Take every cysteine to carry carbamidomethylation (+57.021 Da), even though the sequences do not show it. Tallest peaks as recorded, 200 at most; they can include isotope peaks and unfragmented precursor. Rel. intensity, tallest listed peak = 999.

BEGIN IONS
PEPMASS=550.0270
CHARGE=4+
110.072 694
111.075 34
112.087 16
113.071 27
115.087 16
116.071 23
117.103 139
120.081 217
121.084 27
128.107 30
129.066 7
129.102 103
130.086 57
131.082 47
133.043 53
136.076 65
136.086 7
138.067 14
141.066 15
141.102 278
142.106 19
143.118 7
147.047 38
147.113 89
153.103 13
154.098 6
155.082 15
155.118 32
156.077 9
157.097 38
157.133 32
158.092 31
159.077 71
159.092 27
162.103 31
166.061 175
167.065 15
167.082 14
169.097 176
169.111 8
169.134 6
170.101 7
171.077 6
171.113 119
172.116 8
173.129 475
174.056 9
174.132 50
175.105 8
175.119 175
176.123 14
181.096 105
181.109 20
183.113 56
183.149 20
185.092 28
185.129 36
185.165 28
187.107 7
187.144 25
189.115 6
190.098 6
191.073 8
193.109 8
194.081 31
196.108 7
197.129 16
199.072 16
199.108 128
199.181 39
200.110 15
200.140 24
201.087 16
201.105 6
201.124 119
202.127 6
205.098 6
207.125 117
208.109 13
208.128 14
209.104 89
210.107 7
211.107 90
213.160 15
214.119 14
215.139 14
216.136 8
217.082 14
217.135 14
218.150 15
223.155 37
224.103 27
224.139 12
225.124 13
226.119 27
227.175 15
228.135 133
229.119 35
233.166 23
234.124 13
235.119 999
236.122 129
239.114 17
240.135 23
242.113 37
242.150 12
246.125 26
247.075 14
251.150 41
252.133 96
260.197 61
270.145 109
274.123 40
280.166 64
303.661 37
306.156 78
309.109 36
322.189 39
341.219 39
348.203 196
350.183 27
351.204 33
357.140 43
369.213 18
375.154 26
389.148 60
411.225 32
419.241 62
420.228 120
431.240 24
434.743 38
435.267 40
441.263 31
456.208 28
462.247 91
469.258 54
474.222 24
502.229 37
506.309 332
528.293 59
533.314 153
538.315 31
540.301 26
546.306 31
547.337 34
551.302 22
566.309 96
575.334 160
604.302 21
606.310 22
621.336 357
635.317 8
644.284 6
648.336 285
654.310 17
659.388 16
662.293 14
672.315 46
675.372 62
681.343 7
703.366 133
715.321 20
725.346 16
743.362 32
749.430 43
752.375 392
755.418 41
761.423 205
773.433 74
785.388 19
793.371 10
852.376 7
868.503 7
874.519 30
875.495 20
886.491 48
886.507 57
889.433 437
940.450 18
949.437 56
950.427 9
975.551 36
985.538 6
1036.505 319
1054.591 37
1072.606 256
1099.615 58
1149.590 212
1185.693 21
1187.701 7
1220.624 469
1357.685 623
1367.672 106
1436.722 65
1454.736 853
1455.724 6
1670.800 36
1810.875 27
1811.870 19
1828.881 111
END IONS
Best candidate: APTVGTTDPHALFHMDAFLR (99%)
Chemical formula: C99H149N27O28S | Monoisotopic mass: 2196.0786 Da | Precursor error: +0.1 ppm | Intensity explained: 66% | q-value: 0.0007 | Order taken from the database: A1-P2, G5-T6, F18-L19
Assignments: imm H = 110.072, imm H M+1 = 111.075, imm R-NH3 = 112.087, imm F = 120.081, imm F M+1 = 121.084, int. VG-CO = 129.102, int. GT-CO = 131.082, int. GT-H2O = 141.066, a2+ = 141.102, a2+ M+1 = 142.106, int. VG = 157.097, int. AL-CO = 157.133, y1-NH3+ = 158.092, int. GT = 159.077, b2+ = 169.097, b2+ M+1 = 170.101, int. PT-CO = 171.113, int. PT-CO M+1 = 172.116, int. TV-CO = 173.129, int. TV-CO M+1 = 174.132, y1+ = 175.119, y1+ M+1 = 176.123, int. PT-H2O = 181.096, int. HA-CO = 181.109, int. TV-H2O = 183.113, int. AL = 185.129, int. TD-H2O = 199.072, int. PT = 199.108, int. PT M+1 = 200.110, int. TV = 201.124, int. TV M+1 = 202.127, int. PH-CO = 207.125, int. PH-CO M+1 = 208.128, int. HA = 209.104, int. HA M+1 = 210.107, int. TD = 217.082, int. PH = 235.119, int. PH M+1 = 236.122, a3+ = 242.150, int. MD = 247.075, b3-H2O+ = 252.133, b3+ = 270.145, int. PHA = 306.156, int. HAL = 322.189, a4+ = 341.219, b4-H2O+ = 351.204, b4+ = 369.213, int. GTTD = 375.154, int. PHAL = 419.241, y3+ = 435.267, int. HALF = 469.258, y4+ = 506.309, int. PHALF = 566.309, y5+ = 621.336, int. PHALFH = 703.366, b8-H2O+ = 725.346, b8+ = 743.362, y6+ = 752.375, y13++ = 785.388, y7+ = 889.433, y8+ = 1036.505, y9+ = 1149.590, y10+ = 1220.624, y11+ = 1357.685, y12-H2O+ = 1436.722, y12+ = 1454.736, y14+ = 1670.800, y16-H2O+ = 1810.875, y16-H2O+ M+1 = 1811.870, y16+ = 1828.881

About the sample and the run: Species in the dataset: Spodoptera frugiperda and Trichoplusia ni. Conditions of this sample: strain: Sf21; material: cells; extract: tryptic peptides, high pH reversed-phase prefractionated; method: MaxQuant Andromeda peak list, HCD FTMS. The sample was digested using trypsin. The software merged each recognised isotope cluster into one peak at charge 1.